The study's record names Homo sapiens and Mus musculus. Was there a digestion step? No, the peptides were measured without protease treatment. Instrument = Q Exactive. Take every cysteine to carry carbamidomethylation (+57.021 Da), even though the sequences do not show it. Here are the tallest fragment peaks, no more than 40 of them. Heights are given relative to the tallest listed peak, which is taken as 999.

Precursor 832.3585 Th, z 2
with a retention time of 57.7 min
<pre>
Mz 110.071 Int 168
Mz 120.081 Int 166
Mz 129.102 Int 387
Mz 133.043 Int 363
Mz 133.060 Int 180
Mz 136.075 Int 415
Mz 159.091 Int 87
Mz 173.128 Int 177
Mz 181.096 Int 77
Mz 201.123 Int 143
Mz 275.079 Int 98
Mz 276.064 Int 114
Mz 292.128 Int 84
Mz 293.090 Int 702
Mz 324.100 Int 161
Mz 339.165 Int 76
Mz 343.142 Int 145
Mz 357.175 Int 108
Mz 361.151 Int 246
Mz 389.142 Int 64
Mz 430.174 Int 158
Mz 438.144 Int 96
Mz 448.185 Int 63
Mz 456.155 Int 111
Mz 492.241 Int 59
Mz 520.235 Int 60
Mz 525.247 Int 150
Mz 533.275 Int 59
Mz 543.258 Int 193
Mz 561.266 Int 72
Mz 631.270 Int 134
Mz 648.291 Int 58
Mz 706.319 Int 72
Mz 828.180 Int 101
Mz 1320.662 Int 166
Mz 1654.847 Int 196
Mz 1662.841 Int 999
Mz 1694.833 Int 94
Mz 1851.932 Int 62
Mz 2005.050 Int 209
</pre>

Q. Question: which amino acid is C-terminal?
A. Asparagine [N].

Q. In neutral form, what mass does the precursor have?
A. Mass (neutral) 1662.702 Da, computed as (m/z − 1.00728) × 2.

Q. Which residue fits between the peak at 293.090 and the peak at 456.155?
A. Delta = 163.065; match: tyrosine (Y) (residue mass 163.063).

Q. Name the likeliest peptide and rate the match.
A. SICSLYQLENYCN
Conf.: 0.99

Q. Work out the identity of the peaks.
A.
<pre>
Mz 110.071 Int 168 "n/a"
Mz 120.081 Int 166 "n/a"
Mz 129.102 Int 387 "n/a"
Mz 133.043 Int 363 "Imm-C(cam)"
Mz 133.060 Int 180 "y1"
Mz 136.075 Int 415 "Imm-Y"
Mz 159.091 Int 87 "n/a"
Mz 173.128 Int 177 "a2"
Mz 181.096 Int 77 "n/a"
Mz 201.123 Int 143 "b2"
Mz 275.079 Int 98 "y2-H2O"
Mz 276.064 Int 114 "y2-NH3"
Mz 292.128 Int 84 "n/a"
Mz 293.090 Int 702 "y2"
Mz 324.100 Int 161 "n/a"
Mz 339.165 Int 76 "LEN-H2O internal"
Mz 343.142 Int 145 "b3-H2O"
Mz 357.175 Int 108 "LEN internal"
Mz 361.151 Int 246 "b3"
Mz 389.142 Int 64 "n/a"
Mz 430.174 Int 158 "b4-H2O"
Mz 438.144 Int 96 "y3-H2O"
Mz 448.185 Int 63 "b4"
Mz 456.155 Int 111 "y3"
Mz 492.241 Int 59 "SLYQ internal"
Mz 520.235 Int 60 "LENY internal"
Mz 525.247 Int 150 "n/a"
Mz 533.275 Int 59 "a5"
Mz 543.258 Int 193 "b5-H2O"
Mz 561.266 Int 72 "b5"
Mz 631.270 Int 134 "n/a"
Mz 648.291 Int 58 "n/a"
Mz 706.319 Int 72 "b6-H2O"
Mz 828.180 Int 101 "n/a"
Mz 1320.662 Int 166 "n/a"
Mz 1654.847 Int 196 "n/a"
Mz 1662.841 Int 999 "n/a"
Mz 1694.833 Int 94 "n/a"
Mz 1851.932 Int 62 "n/a"
Mz 2005.050 Int 209 "n/a"
</pre>

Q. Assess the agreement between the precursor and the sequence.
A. Referenced to the computed m/z of 832.3582, the error is +0.4 ppm.